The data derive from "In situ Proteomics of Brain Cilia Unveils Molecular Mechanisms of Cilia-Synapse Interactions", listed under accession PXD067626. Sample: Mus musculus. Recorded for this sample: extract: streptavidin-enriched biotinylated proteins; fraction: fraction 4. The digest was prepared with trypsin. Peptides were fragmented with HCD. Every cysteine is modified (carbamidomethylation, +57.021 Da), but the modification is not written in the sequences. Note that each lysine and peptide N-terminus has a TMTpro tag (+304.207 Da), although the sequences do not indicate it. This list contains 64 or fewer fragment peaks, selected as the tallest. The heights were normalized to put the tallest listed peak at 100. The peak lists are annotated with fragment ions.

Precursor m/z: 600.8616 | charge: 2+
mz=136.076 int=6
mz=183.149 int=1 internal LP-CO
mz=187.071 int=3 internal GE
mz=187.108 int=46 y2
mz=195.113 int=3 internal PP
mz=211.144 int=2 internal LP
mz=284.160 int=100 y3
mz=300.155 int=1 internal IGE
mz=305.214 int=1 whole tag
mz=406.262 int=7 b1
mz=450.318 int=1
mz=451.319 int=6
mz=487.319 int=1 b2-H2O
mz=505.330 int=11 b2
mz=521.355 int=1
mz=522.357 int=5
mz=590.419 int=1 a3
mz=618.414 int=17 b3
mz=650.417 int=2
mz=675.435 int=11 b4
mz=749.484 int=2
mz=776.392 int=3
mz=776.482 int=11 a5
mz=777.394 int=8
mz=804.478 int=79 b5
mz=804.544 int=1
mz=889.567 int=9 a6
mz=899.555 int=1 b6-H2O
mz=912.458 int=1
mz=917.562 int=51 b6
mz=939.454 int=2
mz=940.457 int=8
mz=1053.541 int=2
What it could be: {"TVIGELPPA": 0.99}
Calculated monoisotopic mass: 1199.7086 Da
Precursor mass error: +0.0 ppm
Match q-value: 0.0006
Organism: Mus musculus
Specificity: one end was not made by the enzyme
Order not fixed by the main ion series: P8-A9